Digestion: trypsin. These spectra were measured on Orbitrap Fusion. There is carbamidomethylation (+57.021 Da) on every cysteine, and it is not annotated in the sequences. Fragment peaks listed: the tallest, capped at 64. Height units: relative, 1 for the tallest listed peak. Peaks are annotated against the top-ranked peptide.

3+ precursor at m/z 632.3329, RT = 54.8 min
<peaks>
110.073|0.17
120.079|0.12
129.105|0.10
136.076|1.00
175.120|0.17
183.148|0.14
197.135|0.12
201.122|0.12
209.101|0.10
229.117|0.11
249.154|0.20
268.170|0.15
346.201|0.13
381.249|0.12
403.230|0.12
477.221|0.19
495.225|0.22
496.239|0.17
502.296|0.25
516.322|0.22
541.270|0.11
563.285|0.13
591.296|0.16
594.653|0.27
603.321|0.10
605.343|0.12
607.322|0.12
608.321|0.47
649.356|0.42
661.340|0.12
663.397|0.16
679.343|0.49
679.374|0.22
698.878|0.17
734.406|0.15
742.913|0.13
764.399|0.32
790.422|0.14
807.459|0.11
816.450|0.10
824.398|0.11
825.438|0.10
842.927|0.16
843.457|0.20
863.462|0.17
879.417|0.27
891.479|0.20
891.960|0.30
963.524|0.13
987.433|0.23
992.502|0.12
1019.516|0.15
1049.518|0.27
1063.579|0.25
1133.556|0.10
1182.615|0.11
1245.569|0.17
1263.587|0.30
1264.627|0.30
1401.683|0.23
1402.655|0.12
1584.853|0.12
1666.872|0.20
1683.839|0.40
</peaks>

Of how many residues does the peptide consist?
It has 17 residues.

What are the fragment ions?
[(175.120, "y1 +R"), (403.230, "y3 +VE"), (502.296, "y4 +V"), (649.356, "y5 +F"), (764.399, "y6 +D"), (879.417, "y7 +D"), (992.502, "y8 +L"), (1049.518, "y9 +G"), (1264.627, "y11 +SQ"), (1401.683, "y12 +H"), (842.927, "y15^2+ +GIL"), (891.479, "y16^2+ +P"), (268.170, "b3 +IPG"), (381.249, "b4 +I"), (1666.872, "y15-H2O"), (183.148, "a2"), (605.343, "internal-PGILHS"), (110.073, "imm H"), (120.079, "imm F")]

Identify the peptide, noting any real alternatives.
{"IPGILHSQGLDDFVVER": "99%"}

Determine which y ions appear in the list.
y1, y3, y4, y5, y6, y7, y8, y9, y11, y12, y15 and y16.